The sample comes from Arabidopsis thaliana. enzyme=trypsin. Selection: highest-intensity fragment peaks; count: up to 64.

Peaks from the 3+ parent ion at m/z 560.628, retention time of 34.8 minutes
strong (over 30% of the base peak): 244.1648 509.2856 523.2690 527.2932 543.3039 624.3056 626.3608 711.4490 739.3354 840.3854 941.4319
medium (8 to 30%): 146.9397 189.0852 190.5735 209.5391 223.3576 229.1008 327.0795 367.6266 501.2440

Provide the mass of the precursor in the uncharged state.
1678.862 Da [(m/z − 1.00728) × 3].

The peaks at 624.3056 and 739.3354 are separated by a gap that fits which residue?
Gap of 115.0298 observed, consistent with residue mass 115.0269 for aspartate (D).

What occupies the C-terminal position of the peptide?
Arginine, written R.

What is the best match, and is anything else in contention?
RAPTTVLTTDTSNFR
Certainty: 0.99
Alternative assignments: none found

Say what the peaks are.
189.0852 = internal-TS | 509.2856 = b5-H2O | 527.2932 = b5 | 624.3056 = y5 | 626.3608 = b6 | 739.3354 = y6 | 840.3854 = y7 | 941.4319 = y8

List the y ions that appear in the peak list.
y5, y6, y7 and y8.